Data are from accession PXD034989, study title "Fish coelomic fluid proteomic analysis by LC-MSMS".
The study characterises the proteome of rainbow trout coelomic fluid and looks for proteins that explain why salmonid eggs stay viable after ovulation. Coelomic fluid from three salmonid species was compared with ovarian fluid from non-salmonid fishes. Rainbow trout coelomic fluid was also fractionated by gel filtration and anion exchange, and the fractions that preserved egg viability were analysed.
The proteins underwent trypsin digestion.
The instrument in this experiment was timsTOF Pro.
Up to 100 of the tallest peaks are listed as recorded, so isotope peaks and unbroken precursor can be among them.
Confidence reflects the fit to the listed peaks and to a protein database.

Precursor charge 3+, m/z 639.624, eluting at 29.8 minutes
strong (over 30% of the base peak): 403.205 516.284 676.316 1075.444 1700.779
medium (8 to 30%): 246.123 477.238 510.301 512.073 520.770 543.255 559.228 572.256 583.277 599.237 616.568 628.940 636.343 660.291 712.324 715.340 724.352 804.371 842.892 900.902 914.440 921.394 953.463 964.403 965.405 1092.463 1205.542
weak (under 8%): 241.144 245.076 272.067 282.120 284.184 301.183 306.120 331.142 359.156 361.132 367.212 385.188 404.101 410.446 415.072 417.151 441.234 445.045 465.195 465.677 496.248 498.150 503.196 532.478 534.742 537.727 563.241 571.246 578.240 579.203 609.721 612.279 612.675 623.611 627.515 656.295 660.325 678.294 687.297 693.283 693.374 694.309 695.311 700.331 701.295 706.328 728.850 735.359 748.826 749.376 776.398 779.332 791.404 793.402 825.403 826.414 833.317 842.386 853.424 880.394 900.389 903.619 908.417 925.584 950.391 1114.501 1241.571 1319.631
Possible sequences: {"TDTSGHILQC(cam)QC(cam)LGNGR": 0.99}
Modified residues: carbamidomethylation on C10 and carbamidomethylation on C12
Monoisotopic mass: 1915.8629 Da
Cleavages seen: 10 of 16
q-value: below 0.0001
Protein: Fibronectin (fn1b, A0A8C9ZX75)
Position in protein: 232-248
Neutral mass: 1915.850 Da
Ion assignments:
  282.120 SGH internal
  331.142 C(cam)LG internal
  361.132 DTSG internal
  403.205 y4
  417.151 QC(cam)Q internal
  477.238 b9(2+)
  516.284 y5
  571.246 a6
  599.237 b6
  612.279 b11-H2O(2+)
  676.316 y6
  694.309 b7-H2O
  701.295 b12(2+)
  712.324 b7
  748.826 b13-H2O(2+)
  804.371 y7
  825.403 b8
  826.414 b8+i
  842.386 y15-NH3(2+)
  842.892 y15-NH3(2+)+i
  908.417 y16(2+)
  953.463 b9
  964.403 y8
  965.405 y8+i
  1075.444 y9-NH3
  1092.463 y9
  1205.542 y10
  1241.571 b11
  1700.779 y15